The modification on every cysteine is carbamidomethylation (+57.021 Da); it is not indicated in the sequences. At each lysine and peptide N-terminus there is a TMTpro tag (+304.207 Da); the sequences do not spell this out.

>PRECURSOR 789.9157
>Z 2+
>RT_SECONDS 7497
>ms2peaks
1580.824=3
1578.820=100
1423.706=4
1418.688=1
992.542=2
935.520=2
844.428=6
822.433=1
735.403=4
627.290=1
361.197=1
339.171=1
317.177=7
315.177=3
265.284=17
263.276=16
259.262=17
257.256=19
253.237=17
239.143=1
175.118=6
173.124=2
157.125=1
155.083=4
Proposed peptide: ALMDSLGPEWR - 0.90
Modified residues: only the fixed ones | Formula: C64[13C]7H112N16[15N]2O20S | Calculated mass: 1577.8197 Da | Matched intensity: 52% | Bonds covered: 6 of 10 | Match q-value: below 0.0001 | Source protein: Mitochondrial import receptor subunit TOM34 (Tomm34, A0A3L7HDR5) | Location: 131-141 | Taxon: Cricetulus griseus | Residues the ladder does not order: A1-D4, P8-E9
Explained peaks:
175.118,y1
361.197,y2
844.428,y7
735.403,b4
822.433,b5
935.520,b6
992.542,b7
627.290,y5-NH3
1578.820,prec

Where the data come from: The biological material was derived from Cricetulus griseus. Experimental condition: run type: fraction series; strain: CHO-K1 GS; material: cells; extract: tryptic peptides, high pH reversed-phase fraction; fraction: fraction 3. The enzyme used for digestion was trypsin. Spectra were acquired on timsTOF Pro.